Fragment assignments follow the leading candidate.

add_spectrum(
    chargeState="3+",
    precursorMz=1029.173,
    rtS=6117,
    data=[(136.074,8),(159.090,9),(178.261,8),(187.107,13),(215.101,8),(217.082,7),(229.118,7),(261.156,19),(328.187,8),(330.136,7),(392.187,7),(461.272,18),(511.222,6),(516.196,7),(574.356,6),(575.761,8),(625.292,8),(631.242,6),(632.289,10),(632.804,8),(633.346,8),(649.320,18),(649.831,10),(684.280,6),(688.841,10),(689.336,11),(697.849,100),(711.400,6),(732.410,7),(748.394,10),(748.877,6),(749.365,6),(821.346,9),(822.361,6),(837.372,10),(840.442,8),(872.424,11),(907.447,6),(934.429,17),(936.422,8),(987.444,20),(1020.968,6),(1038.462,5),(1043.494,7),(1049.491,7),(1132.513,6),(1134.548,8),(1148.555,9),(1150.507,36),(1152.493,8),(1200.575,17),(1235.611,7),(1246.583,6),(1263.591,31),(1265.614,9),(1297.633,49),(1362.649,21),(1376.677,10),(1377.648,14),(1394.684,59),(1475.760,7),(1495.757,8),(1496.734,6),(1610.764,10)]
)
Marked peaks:
- 261.156: y2 +NK
- 461.272: y4 +SI
- 574.356: y5 +I
- 840.442: y7 +EH
- 1200.575: y11
- 1297.633: y12 +P
- 649.320: y12^2
- 1394.684: y13 +P
- 697.849: y13^2
- 1495.757: y14 +T
- 1610.764: y15 +D
- 215.101: b2 +DV
- 330.136: b3 +D
- 631.242: b5 +WD
- 872.424: b7 +KL
- 987.444: b8 +D
- 1150.507: b9 +Y
- 575.761: b9^2
- 1263.591: b10 +L
- 632.289: b10^2
- 1362.649: b11 +V
- 1475.760: b12 +I
- 1376.677: y13-H2O
- 1377.648: y13-NH3
- 688.841: y13-H2O^2
- 689.336: y13-NH3^2
- 1132.513: b9-H2O
- 1246.583: b10-NH3
- 187.107: a2
- 217.082: int DT
- 229.118: int LD
- 328.187: int VID
- 136.074: imm Y
- 159.090: imm W
Peptide call: DVDWDKLDYLVIDTPPGTSDEHISINK
Conf.: 0.99
Molecular formula: C137H209N33O48
Intensity explained: 72%
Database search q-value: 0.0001
Measured neutral mass: 3084.497 Da
Order taken from the database: D1-V2, W4-D5, K6-L7, G17-D20, E21-H22, S24-I25, N26-K27

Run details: The sample: organism: Saccharomyces cerevisiae. The sample was digested using trypsin. Fragmentation type: HCD.